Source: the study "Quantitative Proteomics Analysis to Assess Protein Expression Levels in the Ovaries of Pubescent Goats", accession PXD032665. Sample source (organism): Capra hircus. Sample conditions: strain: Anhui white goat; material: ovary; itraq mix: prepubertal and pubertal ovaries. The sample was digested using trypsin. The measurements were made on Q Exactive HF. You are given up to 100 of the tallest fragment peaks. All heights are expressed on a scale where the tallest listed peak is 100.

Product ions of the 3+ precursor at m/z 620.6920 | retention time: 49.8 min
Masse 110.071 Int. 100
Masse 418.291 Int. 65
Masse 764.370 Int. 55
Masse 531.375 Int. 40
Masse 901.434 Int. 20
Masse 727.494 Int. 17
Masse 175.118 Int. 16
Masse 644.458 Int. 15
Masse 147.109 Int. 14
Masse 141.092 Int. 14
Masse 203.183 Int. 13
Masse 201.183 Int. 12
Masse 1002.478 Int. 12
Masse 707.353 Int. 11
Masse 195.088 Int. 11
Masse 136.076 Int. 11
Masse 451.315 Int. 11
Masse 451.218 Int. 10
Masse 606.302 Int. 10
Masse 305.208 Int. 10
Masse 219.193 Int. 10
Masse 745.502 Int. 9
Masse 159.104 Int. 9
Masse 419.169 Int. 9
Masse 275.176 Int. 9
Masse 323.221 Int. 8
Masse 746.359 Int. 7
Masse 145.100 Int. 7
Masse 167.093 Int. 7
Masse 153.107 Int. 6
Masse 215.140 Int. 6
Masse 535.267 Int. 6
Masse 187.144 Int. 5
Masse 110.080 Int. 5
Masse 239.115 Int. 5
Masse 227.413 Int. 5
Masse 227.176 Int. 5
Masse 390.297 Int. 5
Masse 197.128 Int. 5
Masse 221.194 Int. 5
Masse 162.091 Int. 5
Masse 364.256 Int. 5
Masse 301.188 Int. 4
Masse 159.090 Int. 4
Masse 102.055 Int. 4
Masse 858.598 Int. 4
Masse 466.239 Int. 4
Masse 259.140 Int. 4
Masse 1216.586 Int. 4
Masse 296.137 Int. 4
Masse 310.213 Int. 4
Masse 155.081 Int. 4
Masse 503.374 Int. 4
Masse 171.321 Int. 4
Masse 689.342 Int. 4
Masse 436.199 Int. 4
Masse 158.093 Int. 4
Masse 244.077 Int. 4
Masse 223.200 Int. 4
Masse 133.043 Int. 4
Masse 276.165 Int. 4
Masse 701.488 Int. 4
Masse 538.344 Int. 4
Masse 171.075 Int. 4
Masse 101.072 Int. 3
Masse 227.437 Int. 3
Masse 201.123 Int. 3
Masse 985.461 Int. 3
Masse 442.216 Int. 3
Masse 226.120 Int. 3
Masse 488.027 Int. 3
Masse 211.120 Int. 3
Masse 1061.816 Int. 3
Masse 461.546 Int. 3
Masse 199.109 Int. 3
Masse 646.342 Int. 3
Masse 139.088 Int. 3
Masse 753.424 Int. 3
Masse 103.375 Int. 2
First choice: (+304.21)-LILTLTHGSAVC(+71.04)TR - 70%
Observed mass: 1859.054 Da
Peak labels: 110.071 Imm-H, 158.093 y1-NH3+, 167.093 internal HG-CO, 175.118 y1+, 187.144 internal LT-CO, 195.088 internal HG, 197.128 internal LT-H2O, 211.120 internal TH-CO, 215.140 internal LT, 227.176 internal IL, 239.115 internal TH, 259.140 y2-NH3+, 276.165 y2+, 390.297 a1+, 418.291 b1+, 442.216 y8-H2O++, 451.218 y8++, 531.375 b2+, 644.458 b3+, 689.342 y6-H2O+, 707.353 y6+, 727.494 b4-H2O+, 745.502 b4+, 746.359 y7-H2O+, 764.370 y7+, 858.598 b5+, 901.434 y8+, 985.461 y9-NH3+, 1002.478 y9+, 1216.586 y11+